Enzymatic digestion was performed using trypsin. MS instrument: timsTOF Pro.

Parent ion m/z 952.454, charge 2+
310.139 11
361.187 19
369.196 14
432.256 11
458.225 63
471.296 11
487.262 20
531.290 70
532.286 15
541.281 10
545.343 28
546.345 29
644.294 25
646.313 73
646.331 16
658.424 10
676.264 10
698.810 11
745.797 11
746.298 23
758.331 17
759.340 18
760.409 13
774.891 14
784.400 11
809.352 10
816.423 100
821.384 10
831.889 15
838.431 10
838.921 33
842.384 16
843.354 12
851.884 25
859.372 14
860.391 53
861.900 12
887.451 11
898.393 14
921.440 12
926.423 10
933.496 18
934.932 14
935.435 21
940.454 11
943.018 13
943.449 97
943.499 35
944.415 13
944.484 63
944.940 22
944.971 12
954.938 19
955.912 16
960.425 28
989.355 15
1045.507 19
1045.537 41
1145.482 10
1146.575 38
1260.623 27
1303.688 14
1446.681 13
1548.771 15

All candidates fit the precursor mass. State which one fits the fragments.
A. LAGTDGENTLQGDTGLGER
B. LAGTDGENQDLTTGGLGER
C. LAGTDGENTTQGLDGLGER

Answer C: LAGTDGENTTQGLDGLGER.

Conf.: confident
Annotated peaks:
  816.42 y8
  943.45 precursor-18^2
  646.31 y6
  531.29 y5
  944.48 y9
  458.23 b5
  860.39 y17^2
  1045.54 y10
  1146.58 y11
  960.43 b10
  1260.62 y12
  851.88 y17-17^2
  644.29 b7
  361.19 y3
  758.33 b8
  831.89 y16^2
  859.37 b9
  1446.68 y14